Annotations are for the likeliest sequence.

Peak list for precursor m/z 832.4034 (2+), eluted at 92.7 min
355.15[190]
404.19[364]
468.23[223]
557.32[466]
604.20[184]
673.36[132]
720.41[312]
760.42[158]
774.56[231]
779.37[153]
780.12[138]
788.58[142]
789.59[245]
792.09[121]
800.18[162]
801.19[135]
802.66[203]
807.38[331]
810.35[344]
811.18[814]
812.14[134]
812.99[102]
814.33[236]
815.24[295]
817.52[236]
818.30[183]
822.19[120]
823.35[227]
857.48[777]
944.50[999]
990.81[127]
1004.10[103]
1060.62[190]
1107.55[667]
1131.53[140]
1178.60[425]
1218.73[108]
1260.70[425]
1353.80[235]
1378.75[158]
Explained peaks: 404.19 = y3 +PC[+57.0215]K; 604.20 = y5 +AE; 760.42 = y7 +GV; 857.48 = y8 +P; 944.50 = y9 +S; 1107.55 = y10 +Y; 1178.60 = y11 +A; 1378.75 = y13 +SL; 557.32 = b5; 720.41 = b6 +Y; 807.38 = b7 +S; 1060.62 = b10 +PGV; 1131.53 = b11 +A; 1260.70 = b12 +E; 355.15 = b3-H2O; 468.23 = b4-H2O; 823.35 = prec-H2O²⁺
What it could be: {"[+57.0215]-DLSLAYSPGVAEPC[+57.0215]K": "70%"}
Observed mass: 1662.792 Da

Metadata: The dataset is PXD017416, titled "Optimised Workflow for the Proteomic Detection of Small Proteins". Biological source: Bacillus subtilis subsp. subtilis str. 168. Conditions of this sample: strain: 168 trp+; material: cells; extract: Lys-C digest; method: LTQ Orbitrap Elite, CID. Fragmentation was done with CID. Fragment masses are of low resolution, good to about 0.5 m/z.